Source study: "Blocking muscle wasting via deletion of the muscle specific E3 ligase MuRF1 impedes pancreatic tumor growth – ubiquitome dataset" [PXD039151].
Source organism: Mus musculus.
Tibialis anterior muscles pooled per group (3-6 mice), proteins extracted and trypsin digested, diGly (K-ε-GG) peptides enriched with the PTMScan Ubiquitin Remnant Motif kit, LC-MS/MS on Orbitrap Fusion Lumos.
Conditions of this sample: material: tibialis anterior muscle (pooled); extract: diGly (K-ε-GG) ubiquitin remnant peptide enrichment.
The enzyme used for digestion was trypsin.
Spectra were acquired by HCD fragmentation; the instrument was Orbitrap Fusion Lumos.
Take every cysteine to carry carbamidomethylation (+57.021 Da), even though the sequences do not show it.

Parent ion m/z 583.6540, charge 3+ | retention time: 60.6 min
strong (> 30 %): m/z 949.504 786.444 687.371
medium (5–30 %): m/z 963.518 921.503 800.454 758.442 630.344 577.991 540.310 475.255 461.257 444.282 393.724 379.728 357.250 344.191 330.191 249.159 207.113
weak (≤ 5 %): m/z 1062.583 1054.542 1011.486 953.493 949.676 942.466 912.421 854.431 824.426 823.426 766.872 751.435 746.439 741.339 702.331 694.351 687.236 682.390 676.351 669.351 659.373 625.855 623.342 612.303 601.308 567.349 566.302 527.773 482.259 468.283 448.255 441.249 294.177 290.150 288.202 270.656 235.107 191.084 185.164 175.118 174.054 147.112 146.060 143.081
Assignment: HRVFFVYIGGESPLK, very high
Modified residues: none; Formula: C84H125N21O20; Theoretical neutral mass: 1747.9410 Da; Mass error: -0.5 ppm; Matched intensity: 65%; Bonds covered: 9 of 14; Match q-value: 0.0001; Protein: Protein disulfide-isomerase TMX3 (Tmx3, Q8BXZ1); Residues the ladder does not order: H1-F4, G10-E11, P13-L14
Peak labels: 147.112 y1, 357.250 y3, 444.282 y4, 630.344 y6, 800.454 y8, 963.518 y9, 482.259 y9 2+, 540.310 b4, 270.656 b4 2+, 687.371 b5, 344.191 b5 2+, 786.444 b6, 393.724 b6 2+, 949.504 b7, 475.255 b7 2+, 1062.583 b8, 669.351 b5-H2O, 758.442 a6
Probably mixed in: SM[Oxidation]EWFTVIEHYHR (3+), giving 175.118 y1, 612.303 y4, 741.339 y5, 854.431 y6, 953.493 y7, 1054.542 y8